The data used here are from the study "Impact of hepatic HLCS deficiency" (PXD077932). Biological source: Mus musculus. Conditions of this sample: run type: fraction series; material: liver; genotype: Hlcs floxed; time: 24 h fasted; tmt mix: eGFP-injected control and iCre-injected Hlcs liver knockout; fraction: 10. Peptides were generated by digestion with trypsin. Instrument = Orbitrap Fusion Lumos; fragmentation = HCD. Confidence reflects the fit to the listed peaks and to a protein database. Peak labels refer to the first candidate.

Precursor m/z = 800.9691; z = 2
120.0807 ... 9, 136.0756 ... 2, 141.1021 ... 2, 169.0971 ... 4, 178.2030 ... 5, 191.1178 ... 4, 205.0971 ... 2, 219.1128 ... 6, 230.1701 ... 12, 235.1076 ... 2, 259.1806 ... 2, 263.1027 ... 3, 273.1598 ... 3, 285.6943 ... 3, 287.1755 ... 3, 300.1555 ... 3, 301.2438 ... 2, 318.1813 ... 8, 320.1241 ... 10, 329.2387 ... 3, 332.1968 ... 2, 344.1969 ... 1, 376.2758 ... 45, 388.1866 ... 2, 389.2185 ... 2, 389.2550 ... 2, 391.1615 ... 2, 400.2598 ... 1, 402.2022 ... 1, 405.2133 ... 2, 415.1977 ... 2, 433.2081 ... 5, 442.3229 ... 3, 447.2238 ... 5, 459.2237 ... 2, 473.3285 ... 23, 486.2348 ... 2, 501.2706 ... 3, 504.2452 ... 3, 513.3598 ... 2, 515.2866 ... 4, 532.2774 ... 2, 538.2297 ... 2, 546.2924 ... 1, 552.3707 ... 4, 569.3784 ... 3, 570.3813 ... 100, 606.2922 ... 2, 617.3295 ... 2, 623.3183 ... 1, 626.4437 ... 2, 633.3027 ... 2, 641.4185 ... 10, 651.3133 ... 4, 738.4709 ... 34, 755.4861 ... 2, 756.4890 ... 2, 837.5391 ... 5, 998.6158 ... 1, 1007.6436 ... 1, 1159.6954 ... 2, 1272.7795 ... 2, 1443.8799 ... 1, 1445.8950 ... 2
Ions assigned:
y1	376.28
y2	473.33
y3	570.38
y4	641.42
y5	738.47
y6	837.54
y8	1007.64
b2	219.11
b3	332.20
b4	447.22
b6	651.31
y3-H2O	552.37
b6-H2O	633.30
a2	191.12
a6	623.32
internal-PA-CO	141.10
internal-PA	169.10
internal-FG	205.10
internal-DF-CO	235.11
internal-DF	263.10
internal-ALD	300.16
internal-FGL	318.18
internal-DFG	320.12
internal-LDFG	433.21
immonium F	120.08
whole tag	230.17
Proposed peptides:
1. FALDFGLVPAPPK(tmt) (0.99)
Calculated mass: 1599.9228 Da
Precursor mass error: +0.6 ppm
Bond coverage: 11 of 12
Residues whose order the peaks leave open: F1-A2